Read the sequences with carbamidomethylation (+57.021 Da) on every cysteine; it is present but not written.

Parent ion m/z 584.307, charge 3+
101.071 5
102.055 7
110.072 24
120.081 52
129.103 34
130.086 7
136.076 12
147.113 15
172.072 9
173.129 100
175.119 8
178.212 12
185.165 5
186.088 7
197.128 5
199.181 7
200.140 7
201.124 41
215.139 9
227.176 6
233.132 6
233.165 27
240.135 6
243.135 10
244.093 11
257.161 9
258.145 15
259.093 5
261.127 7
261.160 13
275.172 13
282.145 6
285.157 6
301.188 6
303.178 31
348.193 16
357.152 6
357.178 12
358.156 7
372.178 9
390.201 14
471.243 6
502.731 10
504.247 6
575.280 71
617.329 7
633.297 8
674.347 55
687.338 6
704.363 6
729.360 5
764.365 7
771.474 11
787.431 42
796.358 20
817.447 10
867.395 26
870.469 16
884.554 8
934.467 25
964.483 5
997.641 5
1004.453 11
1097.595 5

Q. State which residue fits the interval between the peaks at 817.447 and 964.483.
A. Taking the difference yields 147.036, in agreement with methionine (M) with oxidation, residue mass 147.035.

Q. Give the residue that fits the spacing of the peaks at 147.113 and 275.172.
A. Taking the difference yields 128.059, in agreement with glutamine (Q), residue mass 128.059.

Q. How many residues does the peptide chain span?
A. Residues: 15.

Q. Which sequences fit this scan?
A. SLFIENIM(ox)IVGQDQK, very high

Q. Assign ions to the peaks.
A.
ion	m/z
immonium Q	101.07
immonium E	102.06
immonium F	120.08
y1-H2O	129.10
y1-NH3	130.09
y1	147.11
a2	173.13
internal GQ	186.09
b2	201.12
internal IE-CO	215.14
internal IM(ox)-CO	233.13
internal LF-CO	233.17
internal IE	243.14
internal EN	244.09
y2-H2O	257.16
y2-NH3	258.15
internal IM(ox)	261.13
internal LF	261.16
y2	275.17
internal VGQ	285.16
b3	348.19
internal IEN	357.18
y3	390.20
internal FIEN	504.25
y5	575.28
y6	674.35
b6-NH3	687.34
b6	704.36
y7	787.43
b7	817.45
y8-CH4SO	870.47
y8	934.47
b8	964.48
y10-CH4SO	1097.60

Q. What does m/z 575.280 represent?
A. mz=575.280; ion=y5; description=the last 5 residues (GQDQK), charge 1+

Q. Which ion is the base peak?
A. For m/z 173.129, the assignment is a2: the first 2 residues (SL), charge 1+, minus CO.

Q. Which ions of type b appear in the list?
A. b2, b3, b6, b7 and b8.